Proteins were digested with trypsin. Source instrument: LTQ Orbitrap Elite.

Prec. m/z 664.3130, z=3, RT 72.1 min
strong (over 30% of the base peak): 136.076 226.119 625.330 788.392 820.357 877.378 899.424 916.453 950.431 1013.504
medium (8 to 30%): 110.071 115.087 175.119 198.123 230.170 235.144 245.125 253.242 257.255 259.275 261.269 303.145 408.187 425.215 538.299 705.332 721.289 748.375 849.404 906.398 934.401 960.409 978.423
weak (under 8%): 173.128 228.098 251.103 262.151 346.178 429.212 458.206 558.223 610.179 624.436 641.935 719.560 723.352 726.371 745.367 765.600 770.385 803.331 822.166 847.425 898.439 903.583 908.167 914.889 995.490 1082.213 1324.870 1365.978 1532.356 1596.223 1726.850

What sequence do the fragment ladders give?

The precursor sits at m/z 664.3130 with charge 3+, so the neutral mass is 1989.917 Da.

y ladder, read from the C-terminal end, beginning with water plus a proton (19.018):
y1 175.119: +156.101 = R
y2 262.151: +87.032 = S
y3 425.215: +163.064 = Y
y4 538.299: +113.084 = L/I
y5 625.330: +87.031 = S
y6 788.392: +163.062 = Y
y7 916.453: +128.061 = Q
y8 1013.504: +97.051 = P
MH+ exceeds the last y ion by 977.42, corresponding to a gap of unknown composition

Series: b; read from: N-terminus; start: a proton (1.007):
b ion 705.332: +704.325 = a gap of unknown composition
b ion 820.357: +115.025 = D
b ion 877.378: +57.021 = G
b ion 978.423: +101.045 = T

Combined: <gap 704.325>DGTPQYSLYSR. These steps give only the mass of each gap. L = Leu or Ile.

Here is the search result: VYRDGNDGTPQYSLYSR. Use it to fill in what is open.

704.325 = VYRDGN (calculated 704.324)
The peptide's calculated mass is 1989.918 Da.

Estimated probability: 0.99
Peak identities: 175.119 is y1 +R; 262.151 is y2 +S; 425.215 is y3 +Y; 538.299 is y4 +L; 625.330 is y5 +S; 788.392 is y6 +Y; 916.453 is y7 +Q; 1013.504 is y8 +P; 705.332 is b6; 820.357 is b7 +D; 877.378 is b8 +G; 978.423 is b9 +T; 408.187 is y3-NH3; 770.385 is y6-H2O; 898.439 is y7-H2O; 899.424 is y7-NH3; 995.490 is y8-H2O; 803.331 is b7-NH3; 960.409 is b9-H2O; 235.144 is a2; 950.431 is a9; 198.123 is int. PQ-CO; 226.119 is int. PQ; 251.103 is int. YS; 136.076 is immonium Y